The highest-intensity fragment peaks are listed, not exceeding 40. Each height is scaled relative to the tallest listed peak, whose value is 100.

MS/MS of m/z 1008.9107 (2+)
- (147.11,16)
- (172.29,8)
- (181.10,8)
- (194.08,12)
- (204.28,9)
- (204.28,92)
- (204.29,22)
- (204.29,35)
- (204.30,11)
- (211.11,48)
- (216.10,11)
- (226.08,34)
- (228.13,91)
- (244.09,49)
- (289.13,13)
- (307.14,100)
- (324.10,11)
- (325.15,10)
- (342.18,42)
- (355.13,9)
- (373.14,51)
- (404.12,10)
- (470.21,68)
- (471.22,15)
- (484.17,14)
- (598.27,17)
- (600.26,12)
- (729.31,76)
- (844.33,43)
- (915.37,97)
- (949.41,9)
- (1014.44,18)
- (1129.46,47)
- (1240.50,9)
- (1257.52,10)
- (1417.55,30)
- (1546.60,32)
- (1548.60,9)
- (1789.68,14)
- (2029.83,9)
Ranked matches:
* VQNEEC[Carbamidomethyl]QDVADMQYC[Carbamidomethyl]K, very high
Modifications: carbamidomethylation on C6 and carbamidomethylation on C15 | Molecular formula: C80H125N23O32S3 | Monoisotopic mass: 2015.8023 Da | Precursor mass error: +2.2 ppm | Explained intensity: 80% | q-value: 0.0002 | Observed mass: 2015.807 Da
Peak assignments: 147.11 y(1)+, 211.11 b(2)-NH3+, 216.10 internal NE-CO, 226.08 internal NE-H2O, 228.13 b(2)+, 244.09 internal NE, 289.13 y(2)-H2O+, 307.14 y(2)+, 324.10 internal YC[Carbamidomethyl], 325.15 b(3)-NH3+, 342.18 b(3)+, 355.13 internal NEE-H2O, 373.14 internal NEE, 404.12 internal C[Carbamidomethyl]QD, 470.21 y(3)+, 471.22 b(4)+, 598.27 y(4)+, 600.26 b(5)+, 729.31 y(5)+, 844.33 y(6)+, 915.37 y(7)+, 1014.44 y(8)+, 1129.46 y(9)+, 1240.50 y(10)-NH3+, 1257.52 y(10)+, 1417.55 y(11)+, 1546.60 y(12)+, 1789.68 y(14)+

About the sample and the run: Digestion protease: trypsin. Spectrometer: Q Exactive.